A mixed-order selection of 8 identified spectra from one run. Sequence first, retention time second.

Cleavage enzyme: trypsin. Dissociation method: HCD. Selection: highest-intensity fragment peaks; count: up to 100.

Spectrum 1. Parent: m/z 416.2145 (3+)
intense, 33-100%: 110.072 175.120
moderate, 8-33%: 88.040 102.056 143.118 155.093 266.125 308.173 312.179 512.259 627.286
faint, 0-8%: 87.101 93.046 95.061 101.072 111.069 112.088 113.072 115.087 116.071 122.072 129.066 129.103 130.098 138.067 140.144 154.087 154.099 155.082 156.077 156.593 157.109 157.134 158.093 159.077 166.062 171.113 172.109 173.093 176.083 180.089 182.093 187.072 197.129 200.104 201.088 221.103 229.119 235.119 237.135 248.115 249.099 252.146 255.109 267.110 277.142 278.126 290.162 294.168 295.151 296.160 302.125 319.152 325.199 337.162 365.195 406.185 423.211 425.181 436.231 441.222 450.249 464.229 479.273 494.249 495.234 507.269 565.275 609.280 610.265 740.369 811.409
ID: AVHQALDAEHR
Match probability: 99%
Fragment annotation: 110.072 immonium H | 175.120 y1 | 312.179 y2 | 143.118 a2 | 266.125 int(HQ) | 512.259 y4 | 102.056 immonium E | 308.173 b3 | 627.286 y5 | 88.040 immonium D | 249.099 int(EH-H2O) | 436.231 b4 | 441.222 y3 | 158.093 y1-NH3 | 507.269 b5 | 290.162 b3-H2O | 337.162 int(HQA) | 101.072 immonium Q | 112.088 immonium R-NH3 | 295.151 y2-NH3 | 237.135 int(VH) | 159.077 int(DA-CO) | 423.211 y3-H2O | 294.168 y2-H2O | 157.109 y1-H2O | 173.093 int(AE-CO) | 172.109 int(QA-CO) | 811.409 y7 | 200.104 int(QA) | 229.119 int(LD) | 267.110 int(EH) | 740.369 y6 | 187.072 int(DA) | 450.249 int(HQAL) | 609.280 y5-H2O | 171.113 b2 | 365.195 int(VHQ) | 610.265 y5-NH3 | 494.249 y4-H2O | 479.273 a5 | 495.234 y4-NH3 | 201.088 int(AE) | 156.593 y2++
Recorded at 11.9 min

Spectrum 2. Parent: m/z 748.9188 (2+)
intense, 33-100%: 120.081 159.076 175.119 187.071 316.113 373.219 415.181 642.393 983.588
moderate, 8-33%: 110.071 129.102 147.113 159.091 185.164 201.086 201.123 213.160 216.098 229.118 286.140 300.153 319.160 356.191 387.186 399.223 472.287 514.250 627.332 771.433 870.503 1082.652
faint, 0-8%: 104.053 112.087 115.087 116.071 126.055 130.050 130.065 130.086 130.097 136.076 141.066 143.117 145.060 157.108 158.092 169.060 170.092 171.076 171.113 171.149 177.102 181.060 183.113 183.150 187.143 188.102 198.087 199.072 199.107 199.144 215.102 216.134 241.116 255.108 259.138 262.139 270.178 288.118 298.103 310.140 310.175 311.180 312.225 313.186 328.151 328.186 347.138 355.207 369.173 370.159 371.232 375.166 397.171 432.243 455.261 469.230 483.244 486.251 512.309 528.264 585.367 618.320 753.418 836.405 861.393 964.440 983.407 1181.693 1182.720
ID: DAEVVLVEGLVPTR
Match probability: 99%
Fragment annotation: 316.113 b3 | 187.071 b2 | 159.076 a2 | 373.219 y3 | 415.181 b4 | 642.393 y6 | 983.588 y9 | 175.119 y1 | 771.433 y7 | 870.503 y8 | 356.191 y3-NH3 | 1082.652 y10 | 229.118 int(EV) | 514.250 b5 | 472.287 y4 | 300.153 int(AEV) | 201.123 int(EV-CO) | 286.140 int(VEG) | 185.164 int(VL-CO) | 399.223 int(AEVV) | 213.160 int(VL) | 627.332 b6 | 201.086 int(AE) | 387.186 a4 | 171.113 int(GL) | 199.107 int(PT) | 199.144 int(VV) | 288.118 a3 | 328.186 int(EVV) | 158.092 y1-NH3 | 171.149 int(VV-CO) | 298.103 b3-H2O | 259.138 y2-NH3 | 312.225 int(VVL) | 585.367 y5 | 397.171 b4-H2O | 455.261 y4-NH3 | 112.087 immonium R-NH3 | 753.418 y7-H2O | 157.108 y1-H2O | 270.178 int(GLV) | 169.060 b2-H2O | 310.175 int(EVV-H2O) | 143.117 int(GL-CO) | 355.207 y3-H2O
Recorded at 27.4 min

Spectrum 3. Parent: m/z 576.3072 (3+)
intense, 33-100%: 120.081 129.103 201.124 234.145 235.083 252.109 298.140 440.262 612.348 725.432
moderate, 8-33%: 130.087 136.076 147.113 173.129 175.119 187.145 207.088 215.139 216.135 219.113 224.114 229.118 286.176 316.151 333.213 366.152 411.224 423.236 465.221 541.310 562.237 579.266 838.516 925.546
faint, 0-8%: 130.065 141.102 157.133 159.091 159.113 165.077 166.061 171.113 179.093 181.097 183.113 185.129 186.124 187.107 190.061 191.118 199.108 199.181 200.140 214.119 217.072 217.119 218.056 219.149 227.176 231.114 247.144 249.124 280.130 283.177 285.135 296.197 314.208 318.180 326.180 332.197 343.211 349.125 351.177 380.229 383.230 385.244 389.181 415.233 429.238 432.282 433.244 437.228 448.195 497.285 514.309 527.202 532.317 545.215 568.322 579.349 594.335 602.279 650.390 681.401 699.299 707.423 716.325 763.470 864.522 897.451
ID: NHNVNHFTLAFVVSK
Match probability: 99%
Fragment annotation: 120.081 immonium F | 252.109 b2 | 234.145 y2 | 235.083 b2-NH3 | 129.103 y1-H2O | 147.113 y1 | 130.087 y1-NH3 | 579.266 b5 | 465.221 b4 | 333.213 y3 | 286.176 int(TLA) | 366.152 b3 | 216.135 y2-H2O | 562.237 b5-NH3 | 224.114 a2 | 716.325 b6 | 318.180 int(AFV) | 433.244 int(FTLA) | 349.125 b3-NH3 | 332.197 int(LAF) | 432.282 y4 | 448.195 b4-NH3 | 699.299 b6-NH3 | 864.522 y8 | 650.390 y6 | 579.349 y5 | 217.119 y2-NH3 | 763.470 y7 | 351.177 int(HNV) | 437.228 a4
Recorded at 21.2 min

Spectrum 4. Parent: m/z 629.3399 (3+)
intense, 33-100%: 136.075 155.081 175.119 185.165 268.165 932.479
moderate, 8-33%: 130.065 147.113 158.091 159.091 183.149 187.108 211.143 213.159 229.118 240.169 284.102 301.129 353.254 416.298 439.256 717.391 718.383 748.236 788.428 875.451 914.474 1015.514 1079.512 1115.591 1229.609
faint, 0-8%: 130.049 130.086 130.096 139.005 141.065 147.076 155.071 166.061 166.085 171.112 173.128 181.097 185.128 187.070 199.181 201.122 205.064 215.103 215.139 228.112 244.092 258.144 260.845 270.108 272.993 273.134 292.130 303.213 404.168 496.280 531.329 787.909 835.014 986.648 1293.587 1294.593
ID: LVGPLIDVM[Oxidation]GSAGEDLKR
Match probability: 99%
Fragment annotation: 185.165 a2 | 268.165 int(GPL) | 175.119 y1 | 932.479 y9 | 788.428 y7 | 1015.514 y10-CH4SO | 416.298 y3 | 717.391 y6 | 213.159 b2 | 1229.609 y12-CH4SO | 1079.512 y10 | 439.256 int(PLID) | 914.474 y9-H2O | 875.451 y8 | 158.091 y1-NH3 | 531.329 y4 | 303.213 y2
Recorded at 22.2 min

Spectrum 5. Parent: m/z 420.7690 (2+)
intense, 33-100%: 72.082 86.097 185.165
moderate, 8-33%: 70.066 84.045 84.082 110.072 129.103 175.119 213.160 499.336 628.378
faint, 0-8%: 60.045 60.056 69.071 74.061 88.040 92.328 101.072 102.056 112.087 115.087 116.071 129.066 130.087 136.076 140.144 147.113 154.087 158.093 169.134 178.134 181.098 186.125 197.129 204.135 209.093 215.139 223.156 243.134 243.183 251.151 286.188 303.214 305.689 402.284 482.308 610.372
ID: VIEPVKR
Match probability: 99%
Fragment annotation: 86.097 immonium L/I | 72.082 immonium V | 185.165 a2 | 499.336 y4 | 175.119 y1 | 70.066 immonium P | 84.082 immonium K-NH3 | 213.160 b2 | 84.045 immonium E-H2O | 628.378 y5 | 102.056 immonium E | 286.188 y2-NH3 | 215.139 int(IE-CO) | 303.214 y2 | 243.134 int(IE) | 197.129 int(PV) | 169.134 int(PV-CO) | 402.284 y3 | 482.308 y4-NH3 | 158.093 y1-NH3 | 112.087 immonium R-NH3 | 610.372 y5-H2O | 305.689 y5-H2O++
Recorded at 12.3 min

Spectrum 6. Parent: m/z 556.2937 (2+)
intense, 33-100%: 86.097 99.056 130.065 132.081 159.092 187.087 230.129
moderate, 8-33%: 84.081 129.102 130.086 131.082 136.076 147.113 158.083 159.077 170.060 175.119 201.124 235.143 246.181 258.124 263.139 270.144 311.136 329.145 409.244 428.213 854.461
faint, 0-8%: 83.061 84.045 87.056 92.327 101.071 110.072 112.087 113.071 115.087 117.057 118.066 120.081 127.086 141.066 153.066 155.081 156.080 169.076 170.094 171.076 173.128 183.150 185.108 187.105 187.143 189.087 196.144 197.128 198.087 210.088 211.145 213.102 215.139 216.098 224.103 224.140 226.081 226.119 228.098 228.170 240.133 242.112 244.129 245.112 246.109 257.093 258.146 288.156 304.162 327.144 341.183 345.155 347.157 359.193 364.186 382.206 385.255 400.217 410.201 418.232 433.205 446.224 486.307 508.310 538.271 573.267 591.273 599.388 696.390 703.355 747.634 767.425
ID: AWSASTVYVK
Match probability: 98%
Fragment annotation: 230.129 a2 | 159.092 immonium W | 147.113 y1 | 258.124 b2 | 136.076 immonium Y | 84.081 immonium K-NH3 | 130.086 y1-NH3 | 129.102 y1-H2O | 409.244 y3 | 246.181 y2 | 854.461 y8 | 270.144 int(STV-H2O) | 228.098 int(SAS-H2O) | 508.310 y4 | 767.425 y7 | 288.156 int(STV) | 696.390 y6 | 327.144 b3-H2O | 364.186 int(TVY) | 228.170 y2-H2O | 246.109 int(SAS) | 345.155 b3 | 359.193 int(ASTV) | 347.157 int(SAST)
Recorded at 18.6 min

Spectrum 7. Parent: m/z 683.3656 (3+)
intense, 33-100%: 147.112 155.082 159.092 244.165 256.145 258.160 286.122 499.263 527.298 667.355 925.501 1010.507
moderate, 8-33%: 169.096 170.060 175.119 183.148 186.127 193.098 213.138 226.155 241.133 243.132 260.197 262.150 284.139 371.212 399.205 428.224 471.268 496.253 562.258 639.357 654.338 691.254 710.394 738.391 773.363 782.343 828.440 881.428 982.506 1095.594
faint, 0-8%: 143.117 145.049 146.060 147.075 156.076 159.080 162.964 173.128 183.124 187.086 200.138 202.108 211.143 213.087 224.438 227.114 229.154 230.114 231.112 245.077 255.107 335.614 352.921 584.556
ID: RAEAAPAATGGGIPGMLPWPK
Match probability: 99%
Fragment annotation: 244.165 y2 | 159.092 immonium W | 499.263 b5 | 1010.507 b12 | 155.082 int(PG) | 286.122 int(PGM) | 527.298 y4 | 925.501 y8 | 667.355 b7 | 256.145 int(PW-CO) | 147.112 y1 | 241.133 b5-H2O++ | 738.391 b8 | 982.506 a12 | 1095.594 y10 | 399.205 int(IPGM) | 284.139 int(PW) | 710.394 a8 | 428.224 b4 | 639.357 a7 | 183.148 int(IP-CO) | 471.268 a5 | 226.155 y2-H2O | 828.440 y7 | 169.096 int(AP) | 230.114 int(ATG) | 211.143 int(IP)
Recorded at 24.9 min

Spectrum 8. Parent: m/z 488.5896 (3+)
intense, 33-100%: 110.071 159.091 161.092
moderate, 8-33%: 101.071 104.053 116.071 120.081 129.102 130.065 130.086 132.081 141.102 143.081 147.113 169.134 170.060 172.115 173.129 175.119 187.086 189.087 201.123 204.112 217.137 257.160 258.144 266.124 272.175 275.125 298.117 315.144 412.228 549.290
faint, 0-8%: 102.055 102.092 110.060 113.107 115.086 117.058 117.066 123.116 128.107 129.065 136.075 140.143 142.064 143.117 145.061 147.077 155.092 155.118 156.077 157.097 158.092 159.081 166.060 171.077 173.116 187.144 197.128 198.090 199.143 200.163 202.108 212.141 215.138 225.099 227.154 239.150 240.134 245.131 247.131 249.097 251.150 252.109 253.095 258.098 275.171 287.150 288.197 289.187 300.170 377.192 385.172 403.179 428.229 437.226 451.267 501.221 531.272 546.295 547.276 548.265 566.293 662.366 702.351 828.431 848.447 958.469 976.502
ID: TSIWQWIHHQK
Match probability: 99%
Fragment annotation: 159.091 immonium W | 110.071 immonium H | 161.092 a2 | 129.102 y1-H2O | 189.087 b2 | 412.228 y3 | 101.071 immonium Q | 549.290 y4 | 258.144 y2-NH3 | 130.086 y1-NH3 | 147.113 y1 | 257.160 y2-H2O | 848.447 y6 | 275.171 y2 | 437.226 int(WIH) | 171.077 b2-H2O | 976.502 y7 | 428.229 int(IWQ) | 662.366 y5 | 501.221 int(WQW) | 403.179 int(HHQ)
Recorded at 22.7 min